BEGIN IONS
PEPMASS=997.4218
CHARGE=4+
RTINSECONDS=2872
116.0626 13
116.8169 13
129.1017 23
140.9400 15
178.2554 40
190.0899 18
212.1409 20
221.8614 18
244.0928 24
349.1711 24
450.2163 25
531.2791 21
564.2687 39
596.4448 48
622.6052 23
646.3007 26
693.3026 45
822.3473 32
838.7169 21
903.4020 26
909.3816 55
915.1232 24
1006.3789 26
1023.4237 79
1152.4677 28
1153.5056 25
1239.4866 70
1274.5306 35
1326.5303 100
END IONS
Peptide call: VSTKDDEQSNEDNATANNQKDENISSENSEENTSDK, very likely, 90%
Formula: C153H244N48O77
Error: -1.8 ppm
Matched intensity: 71%
Measured neutral mass: 3985.658 Da
Peaks accounted for:
y12	1326.5303
y9	1023.4237
y11	1239.4866
y8	909.3816
y6	693.3026
y5	564.2687
b23++	1274.5306
y7	822.3473
y10	1152.4677
b8	903.4020
b6	646.3007
y9-NH3	1006.3789
y4	450.2163
int(NE)	244.0928
y3	349.1711
y1-H2O	129.1017
b5	531.2791

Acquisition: Digestion enzyme: trypsin. Fragmentation: HCD.